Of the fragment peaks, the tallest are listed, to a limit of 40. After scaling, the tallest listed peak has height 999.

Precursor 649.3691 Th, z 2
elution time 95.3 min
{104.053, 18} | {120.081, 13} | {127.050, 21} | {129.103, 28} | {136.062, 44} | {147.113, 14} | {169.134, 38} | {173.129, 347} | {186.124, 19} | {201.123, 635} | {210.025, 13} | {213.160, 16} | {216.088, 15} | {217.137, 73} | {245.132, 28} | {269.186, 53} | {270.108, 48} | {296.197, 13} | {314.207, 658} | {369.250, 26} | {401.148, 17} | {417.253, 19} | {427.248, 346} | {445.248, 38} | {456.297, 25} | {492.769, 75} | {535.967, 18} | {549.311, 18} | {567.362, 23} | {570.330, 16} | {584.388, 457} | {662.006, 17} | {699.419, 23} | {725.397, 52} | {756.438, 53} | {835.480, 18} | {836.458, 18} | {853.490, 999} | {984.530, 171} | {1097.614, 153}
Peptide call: TVLMPGDPLRAK
Conf.: 99%
Other contenders: none found
PTMs: none; Chemical formula: C57H100N16O16S; Monoisotopic mass: 1296.7224 Da; Explained intensity: 92%; Backbone bonds with an ion: 7 of 11; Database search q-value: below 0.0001; Neutral mass: 1296.724 Da
Matched peaks:
ion	m/z
y1	147.113
y5	584.388
y6	699.419
y7	756.438
y8	853.490
y8 2+	427.248
y9	984.530
y9 2+	492.769
y10	1097.614
y10 2+	549.311
b2	201.123
b3	314.207
b4	445.248
y1-H2O	129.103
y5-NH3	567.362
y8-H2O	835.480
y8-NH3	836.458
b3-H2O	296.197
a2	173.129
a4	417.253
internal-VL	213.160
internal-LM-CO	217.137
internal-LM	245.132
internal-PGD	270.108
internal-MPGD	401.148
imm. M	104.053

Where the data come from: Sample origin: Staphylococcus aureus. Experimental condition: material: cytoplasmic proteins; method: label-free nanoLC-MS/MS. Enzyme: trypsin.